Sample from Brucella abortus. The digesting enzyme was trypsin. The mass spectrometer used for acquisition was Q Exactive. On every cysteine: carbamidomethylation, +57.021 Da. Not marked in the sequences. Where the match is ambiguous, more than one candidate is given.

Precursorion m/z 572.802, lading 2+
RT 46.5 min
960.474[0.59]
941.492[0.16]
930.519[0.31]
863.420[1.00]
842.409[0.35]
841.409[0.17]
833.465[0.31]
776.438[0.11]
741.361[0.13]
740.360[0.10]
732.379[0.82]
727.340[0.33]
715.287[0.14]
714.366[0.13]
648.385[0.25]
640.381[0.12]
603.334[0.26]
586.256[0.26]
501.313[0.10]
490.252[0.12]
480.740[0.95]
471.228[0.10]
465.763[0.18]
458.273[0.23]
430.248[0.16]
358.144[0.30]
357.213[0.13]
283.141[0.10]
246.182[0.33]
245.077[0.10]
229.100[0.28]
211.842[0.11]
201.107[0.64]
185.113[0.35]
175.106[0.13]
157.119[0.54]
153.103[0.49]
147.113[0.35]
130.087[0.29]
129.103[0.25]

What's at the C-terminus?
Lysine, written K.

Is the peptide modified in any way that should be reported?
No modification to report.

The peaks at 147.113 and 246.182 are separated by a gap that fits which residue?
The observed gap, 99.069, agrees with the residue mass of valine (V), 99.068.

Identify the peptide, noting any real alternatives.
LAPMELDEVK, probability 0.99

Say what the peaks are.
mz,ion
147.113,y1
246.182,y2
490.252,y4
603.334,y5
732.379,y6
863.420,y7
960.474,y8
480.740,y8^2
129.103,y1-18
130.087,y1-17
357.213,y3-18
714.366,y6-18
201.107,int. PM-28
229.100,int. PM
245.077,int. DE
358.144,int. PME
471.228,int. PMEL
586.256,int. PMELD

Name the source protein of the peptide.
Hypothetical membrane protein (BruAb1_1197, Q57CU9), residues 9 to 18.

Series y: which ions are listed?
y1, y2, y4, y5, y6, y7 and y8.